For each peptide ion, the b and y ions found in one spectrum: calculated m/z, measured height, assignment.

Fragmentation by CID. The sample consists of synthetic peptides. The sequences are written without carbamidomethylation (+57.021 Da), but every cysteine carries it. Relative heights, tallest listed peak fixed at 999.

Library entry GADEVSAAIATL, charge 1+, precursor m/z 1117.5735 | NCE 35
```
| 986.479 | 999 | = b11
| 814.394 | 749 | = b9
| 885.431 | 749 | = b10
| 701.310 | 270 | = b8
| 630.273 | 70 | = b7
| 472.204 | 40 | = b5
| 646.377 | 40 | = y7
| 559.345 | 30 | = y6
| 745.445 | 20 | = y8
| 1060.552 | 20 | = y11
```

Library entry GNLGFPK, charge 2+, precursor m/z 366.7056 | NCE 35
```
| 448.255 | 999 | = y4
| 561.340 | 500 | = y5
| 285.156 | 370 | = b3
| 172.072 | 340 | = b2
| 244.166 | 340 | = y2
| 391.234 | 200 | = y3
| 489.246 | 130 | = b5
| 147.113 | 90 | = y1
| 281.173 | 60 | = y5 2+
| 338.195 | 60 | = y6 2+
| 342.177 | 40 | = b4
| 586.298 | 30 | = b6
```

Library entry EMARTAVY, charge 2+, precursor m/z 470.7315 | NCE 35
```
| 182.081 | 999 | = y1
| 759.382 | 448 | = b7
| 281.150 | 276 | = y2
| 453.234 | 190 | = y4
| 660.313 | 155 | = b6
| 380.195 | 121 | = b7 2+
| 680.373 | 86 | = y6
| 406.210 | 69 | = y7 2+
| 589.276 | 69 | = b5
| 261.090 | 34 | = b2
| 609.336 | 34 | = y5
| 244.618 | 17 | = b4 2+
| 488.229 | 17 | = b4
```

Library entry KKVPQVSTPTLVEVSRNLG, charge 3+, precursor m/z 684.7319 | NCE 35
```
| 932.536 | 999 | = b17 2+
| 639.893 | 856 | = b12 2+
| 774.410 | 581 | = y7
| 546.299 | 571 | = y5
| 590.358 | 538 | = b11 2+
| 645.368 | 472 | = y6
| 753.948 | 472 | = b14 2+
| 875.515 | 351 | = b16 2+
| 873.479 | 329 | = y8
| 797.464 | 274 | = b15 2+
| 592.835 | 241 | = y11 2+
| 704.414 | 241 | = b13 2+
| 581.377 | 230 | = b5
| 848.965 | 230 | = y16 2+
| 868.525 | 208 | = b8
| 459.267 | 154 | = y4
| 356.266 | 88 | = b3
| 533.816 | 88 | = b10 2+
| 643.359 | 77 | = y12 2+
| 986.563 | 77 | = y9
| 1184.663 | 77 | = y11
| 898.499 | 66 | = y17 2+
| 962.547 | 66 | = y18 2+
| 434.766 | 55 | = b8 2+
| 437.243 | 55 | = y8 2+
| 736.409 | 55 | = y14 2+
| 767.477 | 55 | = b7
| 340.726 | 44 | = b6 2+
| 544.309 | 44 | = y10 2+
| 1066.625 | 44 | = b10
| 323.188 | 33 | = y6 2+
| 384.242 | 33 | = b7 2+
| 483.293 | 33 | = b9 2+
| 493.785 | 33 | = y9 2+
| 1179.710 | 33 | = b11
| 227.163 | 22 | = b4 2+
| 387.709 | 22 | = y7 2+
| 453.318 | 22 | = b4
| 800.439 | 22 | = y15 2+
| 1087.611 | 22 | = y10
| 257.197 | 11 | = b2
| 303.166 | 11 | = y3
| 965.578 | 11 | = b9
| 989.078 | 11 | = b18 2+
| 1278.778 | 11 | = b12
```